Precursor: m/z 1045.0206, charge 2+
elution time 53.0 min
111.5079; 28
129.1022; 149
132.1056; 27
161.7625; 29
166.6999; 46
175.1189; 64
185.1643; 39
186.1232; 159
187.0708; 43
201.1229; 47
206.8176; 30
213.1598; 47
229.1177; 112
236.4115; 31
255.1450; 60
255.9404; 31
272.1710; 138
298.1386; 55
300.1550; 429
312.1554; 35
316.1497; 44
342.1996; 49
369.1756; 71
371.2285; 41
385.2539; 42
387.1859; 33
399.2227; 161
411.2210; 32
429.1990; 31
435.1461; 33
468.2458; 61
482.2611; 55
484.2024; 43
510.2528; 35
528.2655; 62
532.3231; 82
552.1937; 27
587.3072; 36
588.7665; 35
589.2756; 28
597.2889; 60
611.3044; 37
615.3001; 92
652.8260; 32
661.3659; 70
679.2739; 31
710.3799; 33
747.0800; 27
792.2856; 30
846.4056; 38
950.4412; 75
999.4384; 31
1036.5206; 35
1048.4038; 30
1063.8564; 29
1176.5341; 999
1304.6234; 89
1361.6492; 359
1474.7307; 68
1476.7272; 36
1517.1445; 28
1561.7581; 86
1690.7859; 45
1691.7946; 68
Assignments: 175.1189 (y1) | 272.1710 (y2) | 385.2539 (y3) | 532.3231 (y4) | 661.3659 (y5) | 950.4412 (y7) | 1176.5341 (y9) | 588.7665 (y9++) | 1304.6234 (y10) | 1361.6492 (y11) | 1474.7307 (y12) | 1561.7581 (y13) | 187.0708 (b2) | 300.1550 (b3) | 399.2227 (b4) | 528.2655 (b5) | 615.3001 (b6) | 255.1450 (y2-NH3) | 510.2528 (b5-H2O) | 597.2889 (b6-H2O) | 371.2285 (a4) | 185.1643 (internal IV-CO) | 186.1232 (internal GK) | 201.1229 (internal SL) | 213.1598 (internal IV) | 229.1177 (internal DI) | 298.1386 (internal VES-H2O) | 316.1497 (internal VES) | 342.1996 (internal IVE) | 387.1859 (internal ESLG) | 792.2856 (internal PEC(cam)EEF)
Proposed sequence: ADIVESLGKPEC(cam)EEFLPR
Estimated probability: 99%
Modified residues: carbamidomethylation on C12
Calculated monoisotopic mass: 2088.0198 Da
Matched intensity: 74%
Bonds covered: 14 of 17
Species: Homo sapiens
Measured neutral mass: 2088.027 Da

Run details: The sample was taken from Homo sapiens. Sample conditions: clinical group: histologically normal; time: adult; material: lung; extract: basic reversed-phase peptide fractionation; method: basic reversed-phase fractionation, LTQ Orbitrap Velos; fraction: 06. The experiment used HCD for fragmentation.